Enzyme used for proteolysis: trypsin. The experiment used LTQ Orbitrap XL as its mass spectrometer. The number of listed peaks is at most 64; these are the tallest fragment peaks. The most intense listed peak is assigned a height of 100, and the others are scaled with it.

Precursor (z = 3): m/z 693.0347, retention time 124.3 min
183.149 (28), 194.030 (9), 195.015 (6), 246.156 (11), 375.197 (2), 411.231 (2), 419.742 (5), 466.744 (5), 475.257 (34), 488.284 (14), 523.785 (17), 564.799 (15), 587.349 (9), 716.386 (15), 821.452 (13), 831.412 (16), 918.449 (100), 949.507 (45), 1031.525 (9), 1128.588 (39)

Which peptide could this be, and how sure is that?
KLHELAEQPISDEVLEAR [firm, 99%]

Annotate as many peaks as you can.
246.16 y2
375.20 y3
488.28 y4
587.35 y5
716.39 y6
831.41 y7
918.45 y8
1031.53 y9
1128.59 y10
564.80 y10++
821.45 b7
411.23 b7++
949.51 b8
475.26 b8++
523.79 b9++
466.74 b8-NH3++

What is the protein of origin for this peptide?
Thiamine triphosphatase (ygiF, Q88CJ4), residues 419 to 436.

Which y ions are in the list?
y2, y3, y4, y5, y6, y7, y8, y9 and y10.

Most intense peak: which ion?
The ion y8 accounts for m/z 918.449: the last 8 residues (SDEVLEAR), charge 1+.

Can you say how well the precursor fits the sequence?
m/z calculated: 693.0357. Resulting error: -1.4 ppm.